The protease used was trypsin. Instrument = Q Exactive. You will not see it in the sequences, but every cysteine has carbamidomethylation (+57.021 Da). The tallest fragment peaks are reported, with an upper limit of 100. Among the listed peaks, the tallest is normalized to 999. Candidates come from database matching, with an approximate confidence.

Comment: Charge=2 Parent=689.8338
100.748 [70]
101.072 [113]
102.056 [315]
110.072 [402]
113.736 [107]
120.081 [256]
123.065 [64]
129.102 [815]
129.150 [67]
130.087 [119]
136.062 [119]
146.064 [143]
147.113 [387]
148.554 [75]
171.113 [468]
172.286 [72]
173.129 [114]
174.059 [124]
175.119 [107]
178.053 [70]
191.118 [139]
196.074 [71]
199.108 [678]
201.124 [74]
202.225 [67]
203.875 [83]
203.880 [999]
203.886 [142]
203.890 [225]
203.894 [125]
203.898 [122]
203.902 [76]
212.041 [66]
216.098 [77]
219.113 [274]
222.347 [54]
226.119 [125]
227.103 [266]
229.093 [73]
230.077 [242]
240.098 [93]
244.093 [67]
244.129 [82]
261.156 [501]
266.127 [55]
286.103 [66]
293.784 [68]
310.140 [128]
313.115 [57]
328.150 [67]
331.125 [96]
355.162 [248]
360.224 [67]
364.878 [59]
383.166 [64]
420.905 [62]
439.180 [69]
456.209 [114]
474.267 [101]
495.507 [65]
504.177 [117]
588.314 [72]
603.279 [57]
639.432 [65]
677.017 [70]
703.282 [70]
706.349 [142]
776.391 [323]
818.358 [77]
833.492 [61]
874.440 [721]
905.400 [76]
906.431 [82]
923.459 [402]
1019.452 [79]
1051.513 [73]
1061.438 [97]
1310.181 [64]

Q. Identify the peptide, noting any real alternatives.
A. TPEQFSTNNVNK
Confidence in the match: 99%

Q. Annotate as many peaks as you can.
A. 129.102: y1-H2O, 199.108: b2, 261.156: y2, 171.113: a2, 923.459: y8, 147.113: y1, 776.391: y7, 102.056: imm E, 120.081: imm F, 355.162: int(PEQ), 310.140: b3-H2O, 130.087: y1-NH3, 456.209: b4, 101.072: imm Q, 474.267: y4, 906.431: y8-NH3, 244.129: y2-NH3, 1019.452: b9, 905.400: b8, 1051.513: y9, 588.314: y5, 439.180: b4-NH3, 360.224: y3, 328.150: b3, 603.279: b5

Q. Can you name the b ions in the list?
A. b2, b3, b4, b5, b8 and b9.

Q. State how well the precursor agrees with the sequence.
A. Using the theoretical m/z of 689.8335, one obtains an error of +0.4 ppm.